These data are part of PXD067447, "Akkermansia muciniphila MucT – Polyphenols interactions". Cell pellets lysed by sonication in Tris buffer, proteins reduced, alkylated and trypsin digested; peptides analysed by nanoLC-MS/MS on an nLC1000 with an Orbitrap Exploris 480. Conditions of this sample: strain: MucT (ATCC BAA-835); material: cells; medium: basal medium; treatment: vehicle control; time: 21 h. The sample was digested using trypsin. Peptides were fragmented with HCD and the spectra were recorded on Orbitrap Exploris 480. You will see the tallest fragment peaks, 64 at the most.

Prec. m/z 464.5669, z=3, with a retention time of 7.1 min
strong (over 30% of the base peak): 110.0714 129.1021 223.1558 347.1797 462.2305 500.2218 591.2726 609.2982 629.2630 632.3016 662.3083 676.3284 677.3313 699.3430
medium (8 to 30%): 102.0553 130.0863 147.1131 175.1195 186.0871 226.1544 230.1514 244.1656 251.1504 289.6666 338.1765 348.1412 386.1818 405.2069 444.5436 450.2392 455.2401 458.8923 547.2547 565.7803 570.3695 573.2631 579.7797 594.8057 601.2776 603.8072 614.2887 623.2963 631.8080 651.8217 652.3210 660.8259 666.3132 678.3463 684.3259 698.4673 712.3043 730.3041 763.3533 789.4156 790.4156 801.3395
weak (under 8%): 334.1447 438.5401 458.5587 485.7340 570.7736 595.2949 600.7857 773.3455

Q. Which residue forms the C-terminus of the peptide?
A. K, lysine.

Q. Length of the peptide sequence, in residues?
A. Length: 12 residues.

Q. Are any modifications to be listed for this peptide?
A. None.

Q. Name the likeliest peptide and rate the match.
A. ANIREDDRTSSK [99%]

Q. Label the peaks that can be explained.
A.
147.1131 → y1 +K
289.6666 → y5++
347.1797 → y6++ +D
603.8072 → y10++
660.8259 → y11++ +N
186.0871 → b2 +AN
699.3430 → b6
485.7340 → b8++ +DR
579.7797 → b10++ +TS
623.2963 → b11++ +S
129.1021 → y1-H2O
130.0863 → y1-NH3
676.3284 → y6-NH3
338.1765 → y6-H2O++
594.8057 → y10-H2O++
595.2949 → y10-NH3++
651.8217 → y11-H2O++
652.3210 → y11-NH3++
570.7736 → b10-H2O++
614.2887 → b11-H2O++
458.5587 → prec-H2O+++
458.8923 → prec-NH3+++
102.0553 → E immonium

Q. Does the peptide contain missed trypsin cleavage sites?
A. n = 2; after R4 and R8.

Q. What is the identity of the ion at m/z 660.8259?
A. Assignment for m/z 660.8259: y11++, i.e. the last 11 residues (NIREDDRTSSK), charge 2+.

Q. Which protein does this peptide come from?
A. DNA polymerase III subunit alpha (Amuc_0374, B2UNA1), residues 1072 to 1083.

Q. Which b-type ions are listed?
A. b2, b6, b8, b10 and b11.